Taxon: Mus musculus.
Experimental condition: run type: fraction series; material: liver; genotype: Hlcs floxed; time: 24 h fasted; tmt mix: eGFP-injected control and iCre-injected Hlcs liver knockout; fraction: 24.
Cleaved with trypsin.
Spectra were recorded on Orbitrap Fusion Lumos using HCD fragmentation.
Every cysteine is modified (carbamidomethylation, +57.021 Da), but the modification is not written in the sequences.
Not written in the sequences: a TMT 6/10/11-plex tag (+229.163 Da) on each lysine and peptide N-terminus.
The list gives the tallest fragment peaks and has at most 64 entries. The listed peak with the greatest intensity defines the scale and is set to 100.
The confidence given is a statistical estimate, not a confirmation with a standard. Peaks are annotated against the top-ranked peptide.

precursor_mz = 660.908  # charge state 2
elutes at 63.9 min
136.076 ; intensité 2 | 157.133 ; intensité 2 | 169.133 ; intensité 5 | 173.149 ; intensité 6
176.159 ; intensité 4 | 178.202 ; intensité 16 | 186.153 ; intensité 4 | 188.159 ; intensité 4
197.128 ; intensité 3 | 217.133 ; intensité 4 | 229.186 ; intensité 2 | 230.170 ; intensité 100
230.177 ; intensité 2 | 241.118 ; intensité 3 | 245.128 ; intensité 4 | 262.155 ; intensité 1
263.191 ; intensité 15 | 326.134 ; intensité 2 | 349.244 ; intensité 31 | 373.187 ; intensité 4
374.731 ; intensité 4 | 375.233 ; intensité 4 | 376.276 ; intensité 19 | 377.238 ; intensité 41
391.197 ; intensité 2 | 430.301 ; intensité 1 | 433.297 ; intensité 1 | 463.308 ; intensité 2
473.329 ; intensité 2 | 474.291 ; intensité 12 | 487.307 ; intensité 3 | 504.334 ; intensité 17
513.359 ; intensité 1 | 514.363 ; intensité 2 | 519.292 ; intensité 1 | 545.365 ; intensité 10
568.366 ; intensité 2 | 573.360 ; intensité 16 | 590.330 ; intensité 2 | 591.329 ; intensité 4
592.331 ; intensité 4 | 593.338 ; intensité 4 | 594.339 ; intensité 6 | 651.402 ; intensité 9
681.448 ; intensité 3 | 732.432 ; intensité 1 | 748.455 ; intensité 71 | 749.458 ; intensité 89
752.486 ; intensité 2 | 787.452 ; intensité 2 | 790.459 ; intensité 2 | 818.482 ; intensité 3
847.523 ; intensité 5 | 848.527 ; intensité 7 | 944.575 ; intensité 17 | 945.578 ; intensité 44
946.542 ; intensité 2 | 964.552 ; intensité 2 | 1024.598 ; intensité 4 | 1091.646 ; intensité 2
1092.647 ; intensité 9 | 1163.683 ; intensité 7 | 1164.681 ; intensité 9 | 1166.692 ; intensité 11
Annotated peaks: 376.276 y1 +K; 504.334 y2 +Q; 651.402 y3 +F; 748.455 y4 +P; 374.731 y4(2+); 847.523 y5 +V; 944.575 y6 +P; 377.238 b1 +F; 474.291 b2 +P; 573.360 b3 +V; 487.307 y2-NH3; 349.244 a1; 545.365 a3; 373.187 int(PFQ); 230.170 cleaved tag
Best match: FPVPFQK (99%)
Modified residues: only the fixed ones
Calculated mass: 1319.8007 Da
Order not shown by the fragments: none